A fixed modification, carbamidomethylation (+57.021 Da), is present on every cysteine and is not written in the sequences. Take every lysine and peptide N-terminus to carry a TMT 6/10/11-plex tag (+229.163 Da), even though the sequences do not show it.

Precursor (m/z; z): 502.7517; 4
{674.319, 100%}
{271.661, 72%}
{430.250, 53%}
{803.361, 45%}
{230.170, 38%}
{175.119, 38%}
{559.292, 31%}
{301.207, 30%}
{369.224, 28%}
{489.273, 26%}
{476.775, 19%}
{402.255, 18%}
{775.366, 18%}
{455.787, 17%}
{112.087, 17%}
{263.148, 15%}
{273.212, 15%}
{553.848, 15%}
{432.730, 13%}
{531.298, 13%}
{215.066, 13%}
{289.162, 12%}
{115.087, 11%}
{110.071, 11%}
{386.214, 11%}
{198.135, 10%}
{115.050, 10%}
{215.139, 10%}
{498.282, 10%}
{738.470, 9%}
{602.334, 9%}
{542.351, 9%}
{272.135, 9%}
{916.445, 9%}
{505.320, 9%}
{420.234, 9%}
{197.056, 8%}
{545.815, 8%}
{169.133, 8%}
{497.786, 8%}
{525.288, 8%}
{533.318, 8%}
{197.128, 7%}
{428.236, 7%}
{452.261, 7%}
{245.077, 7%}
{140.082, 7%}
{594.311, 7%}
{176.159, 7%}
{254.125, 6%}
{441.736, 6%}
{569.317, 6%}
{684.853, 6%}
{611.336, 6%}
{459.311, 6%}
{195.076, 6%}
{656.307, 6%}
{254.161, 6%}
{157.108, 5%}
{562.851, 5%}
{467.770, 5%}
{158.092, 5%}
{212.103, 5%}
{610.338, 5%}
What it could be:
* AEEDEILNRS(+79.97)PRNR | 99%
Mods: phosphorylation on S10 | Calculated mass: 2006.9738 Da | Matched intensity: 63% | Backbone bonds with an ion: 9 of 13 | Source protein: Calnexin (CANX, P27824) | Organism: Homo sapiens
Annotation:
m/z 112.09: imm R-NH3
m/z 157.11: y1-H2O
m/z 158.09: y1-NH3
m/z 175.12: y1
m/z 230.17: intact tag
m/z 245.08: ED internal
m/z 254.16: PR internal
m/z 263.15: y4-NH3++
m/z 271.66: y4++
m/z 272.14: y2-NH3
m/z 273.21: a1
m/z 289.16: y2
m/z 301.21: b1
m/z 402.26: a2
m/z 428.24: y3-NH3
m/z 430.25: b2
m/z 497.79: y8-H3PO4++
m/z 525.29: y4-NH3
m/z 531.30: a3
m/z 559.29: b3
m/z 594.31: y9-H2O++
m/z 611.34: y5-H3PO4
m/z 656.31: b4-H2O
m/z 674.32: b4
m/z 684.85: b10-H3PO4++
m/z 775.37: a5
m/z 803.36: b5
m/z 916.45: b6

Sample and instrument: Sample organism: Homo sapiens. Experimental condition: strain: KKU-100; material: biliary tract cancer cells; extract: IMAC phosphopeptide enrichment. Digestion enzyme: trypsin. Acquisition instrument: Q Exactive.